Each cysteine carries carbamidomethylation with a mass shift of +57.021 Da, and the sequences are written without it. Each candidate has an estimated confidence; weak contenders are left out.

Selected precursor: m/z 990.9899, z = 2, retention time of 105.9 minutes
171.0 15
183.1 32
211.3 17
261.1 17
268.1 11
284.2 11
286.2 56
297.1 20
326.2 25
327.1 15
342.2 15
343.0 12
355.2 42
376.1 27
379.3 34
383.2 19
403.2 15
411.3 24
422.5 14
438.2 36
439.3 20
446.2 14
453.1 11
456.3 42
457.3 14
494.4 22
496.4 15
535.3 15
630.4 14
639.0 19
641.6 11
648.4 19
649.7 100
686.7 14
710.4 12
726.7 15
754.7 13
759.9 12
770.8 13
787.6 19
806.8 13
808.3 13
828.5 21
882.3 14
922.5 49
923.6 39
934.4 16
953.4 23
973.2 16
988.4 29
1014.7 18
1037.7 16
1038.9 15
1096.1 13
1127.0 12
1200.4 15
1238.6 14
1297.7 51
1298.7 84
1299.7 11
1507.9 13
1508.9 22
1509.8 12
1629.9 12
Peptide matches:
1) DGISTPIPYDPALFDFGR (prob. 0.99)
Modified residues: none; Formula: C92H133N21O28; Error: +1.2 ppm; Explained intensity: 33%; Backbone bonds with an ion: 6 of 17
Peaks accounted for:
171.0 15 unassigned
183.1 32 unassigned
211.3 17 unassigned
261.1 17 unassigned
268.1 11 b3-H2O+
284.2 11 unassigned
286.2 56 b3+
297.1 20 unassigned
326.2 25 unassigned
327.1 15 unassigned
342.2 15 unassigned
343.0 12 unassigned
355.2 42 b4-H2O+
376.1 27 unassigned
379.3 34 y3+
383.2 19 unassigned
403.2 15 unassigned
411.3 24 unassigned
422.5 14 unassigned
438.2 36 unassigned
439.3 20 unassigned
446.2 14 a5+
453.1 11 unassigned
456.3 42 b5-H2O+
457.3 14 b5-H2O+ isotope
494.4 22 y4+
496.4 15 unassigned
535.3 15 unassigned
630.4 14 unassigned
639.0 19 unassigned
641.6 11 unassigned
648.4 19 unassigned
649.7 100 y11++
686.7 14 unassigned
710.4 12 unassigned
726.7 15 unassigned
754.7 13 y13++
759.9 12 unassigned
770.8 13 unassigned
787.6 19 unassigned
806.8 13 unassigned
808.3 13 unassigned
828.5 21 unassigned
882.3 14 unassigned
922.5 49 y8+
923.6 39 unassigned
934.4 16 unassigned
953.4 23 unassigned
973.2 16 unassigned
988.4 29 unassigned
1014.7 18 unassigned
1037.7 16 unassigned
1038.9 15 unassigned
1096.1 13 unassigned
1127.0 12 unassigned
1200.4 15 unassigned
1238.6 14 unassigned
1297.7 51 y11+
1298.7 84 unassigned
1299.7 11 unassigned
1507.9 13 y13+
1508.9 22 unassigned
1509.8 12 unassigned
1629.9 12 unassigned

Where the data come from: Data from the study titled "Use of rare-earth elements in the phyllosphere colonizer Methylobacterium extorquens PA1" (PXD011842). This one is from Methylorubrum extorquens PA1. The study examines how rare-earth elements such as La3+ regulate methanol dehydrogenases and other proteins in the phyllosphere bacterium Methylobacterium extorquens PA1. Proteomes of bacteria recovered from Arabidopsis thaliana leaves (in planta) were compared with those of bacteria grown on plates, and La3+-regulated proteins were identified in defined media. The sample: strain: PA1; material: bacterial cells. Protease for the digest: trypsin. MS/MS on Orbitrap Fusion, fragmentation by HCD. Fragment m/z values are accurate only to about 0.5.